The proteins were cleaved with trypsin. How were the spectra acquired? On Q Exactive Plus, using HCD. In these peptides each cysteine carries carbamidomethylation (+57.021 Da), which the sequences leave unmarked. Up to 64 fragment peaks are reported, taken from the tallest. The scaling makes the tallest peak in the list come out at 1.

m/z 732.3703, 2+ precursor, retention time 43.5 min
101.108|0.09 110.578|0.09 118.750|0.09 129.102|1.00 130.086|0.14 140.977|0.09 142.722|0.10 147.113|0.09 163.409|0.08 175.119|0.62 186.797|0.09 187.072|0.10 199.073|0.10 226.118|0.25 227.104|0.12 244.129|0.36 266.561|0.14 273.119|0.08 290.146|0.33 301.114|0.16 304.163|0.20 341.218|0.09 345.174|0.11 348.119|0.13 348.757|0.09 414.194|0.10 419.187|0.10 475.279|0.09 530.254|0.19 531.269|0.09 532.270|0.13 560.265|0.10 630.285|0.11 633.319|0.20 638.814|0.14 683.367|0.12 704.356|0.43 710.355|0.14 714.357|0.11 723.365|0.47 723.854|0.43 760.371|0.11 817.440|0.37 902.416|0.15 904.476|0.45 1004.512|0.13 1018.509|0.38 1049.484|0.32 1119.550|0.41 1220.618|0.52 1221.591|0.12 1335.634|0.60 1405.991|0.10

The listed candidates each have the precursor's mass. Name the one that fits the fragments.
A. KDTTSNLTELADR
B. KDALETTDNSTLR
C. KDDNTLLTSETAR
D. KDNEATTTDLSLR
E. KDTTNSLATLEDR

KDTTNSLATLEDR (E). The number of matched b and y ions is 11 for A, 4 for B, 4 for C, 4 for D and 16 for E.

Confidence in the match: 99%
Peak identities: 101.108 is a_1, 175.119 is y_1, 226.118 is b_2-H2O, 227.104 is b_2-NH3, 244.129 is b_2, 273.119 is y_2-NH3, 290.146 is y_2, 345.174 is b_3, 419.187 is y_3, 532.270 is y_4, 560.265 is b_5, 633.319 is y_5, 704.356 is y_6, 723.365 is p-H2O 2+, 723.854 is p-NH3 2+, 760.371 is b_7, 817.440 is y_7, 904.476 is y_8, 1018.509 is y_9, 1119.550 is y_10, 1220.618 is y_11, 1335.634 is y_12
Probable co-eluting peptide: GENLFDKEPEER/2 at m/z 731.84, with 187.072 is b_2, 301.114 is b_3, 304.163 is y_2, 414.194 is b_4, 530.254 is y_4, 902.416 is y_7, 1049.484 is y_8